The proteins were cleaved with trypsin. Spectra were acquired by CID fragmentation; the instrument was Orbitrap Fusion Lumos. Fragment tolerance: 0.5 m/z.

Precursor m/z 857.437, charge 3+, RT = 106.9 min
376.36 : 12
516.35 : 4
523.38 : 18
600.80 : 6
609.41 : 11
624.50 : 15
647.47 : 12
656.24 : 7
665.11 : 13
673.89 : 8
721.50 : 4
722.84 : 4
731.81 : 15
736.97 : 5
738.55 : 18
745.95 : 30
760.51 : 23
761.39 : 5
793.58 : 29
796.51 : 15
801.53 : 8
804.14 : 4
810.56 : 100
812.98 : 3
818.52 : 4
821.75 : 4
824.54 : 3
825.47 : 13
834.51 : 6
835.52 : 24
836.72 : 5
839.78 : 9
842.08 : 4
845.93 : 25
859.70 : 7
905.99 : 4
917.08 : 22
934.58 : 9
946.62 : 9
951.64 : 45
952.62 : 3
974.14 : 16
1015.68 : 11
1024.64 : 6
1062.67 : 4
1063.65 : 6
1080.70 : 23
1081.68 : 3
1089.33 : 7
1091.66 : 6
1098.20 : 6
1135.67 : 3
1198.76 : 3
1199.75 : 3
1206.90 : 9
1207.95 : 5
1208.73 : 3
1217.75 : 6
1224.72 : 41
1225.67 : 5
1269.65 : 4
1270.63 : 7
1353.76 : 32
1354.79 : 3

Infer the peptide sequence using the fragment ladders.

For precursor m/z 857.437 and charge 3+: neutral mass 2569.289 Da.

y fragments, read from the C-terminus, starting with one water and one proton (19.018):
y1 376.36: +357.34 = K(+229.16)
y2 523.38: +147.02 = F
y3 624.50: +101.12 = T
y4 738.55: +114.05 = N
y6 951.64: +213.09 = a gap that may be G + R, or N + V (this step gives no order)
y7 1080.70: +129.06 = E
y8 1217.75: +137.05 = H
From the final y ion to the whole peptide (MH+): 1352.55 = unidentified residues

Stepping through the b ions from the N-terminus, beginning from a proton (1.007):
b? 516.35: +515.34 = unidentified residues
b? 647.47: +131.12 = M
b? 760.51: +113.04 = L/I
b? 859.70: +99.19 = V
b? 946.62: +86.92 = S
b? 1224.72: +278.10 = a gap that may be D + Y, or F + M, or M + M(+15.99) (this step gives no order)
b? 1353.76: +129.04 = E

So far the sequence reads <gap 515.34>MLVS<gap 278.10>EHE<gap 213.09>NTFK(tmt), with masses in place of the unread parts. Any L could be I.

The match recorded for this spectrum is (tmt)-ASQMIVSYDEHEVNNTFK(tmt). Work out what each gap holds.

(tmt)-ASQ weighs 515.291, for the gap of 515.34.
YD weighs 278.090, for the gap of 278.10.
VN weighs 213.111, for the gap of 213.09.
Whole peptide: calculated 2569.289 Da, measured 2569.289.

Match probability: 0.99
Identified fragments: 376.36: y1, 516.35: b3, 523.38: y2, 609.41: y8(2+), 624.50: y3, 647.47: b4, 665.11: y9-H2O(2+), 673.89: y9(2+), 721.50: y4-NH3, 731.81: y10(2+), 736.97: b11-H2O(2+), 738.55: y4, 745.95: b11(2+), 760.51: b5, 761.39: b5 13C, 801.53: b12-H2O(2+), 810.56: b12(2+), 812.98: y11(2+), 834.51: y5-H2O, 835.52: y5-NH3, 859.70: b6, 905.99: y13(2+), 917.08: b14(2+), 934.58: y6-NH3, 946.62: b7, 951.64: y6, 952.62: y6 13C, 974.14: b15(2+), 1015.68: b16-H2O(2+), 1024.64: b16(2+), 1062.67: y7-H2O, 1063.65: y7-NH3, 1080.70: y7, 1091.66: b8-H2O, 1098.20: b17(2+), 1135.67: y17(2+), 1199.75: y8-H2O, 1217.75: y8, 1224.72: b9, 1225.67: b9 13C, 1353.76: b10, 1354.79: b10 13C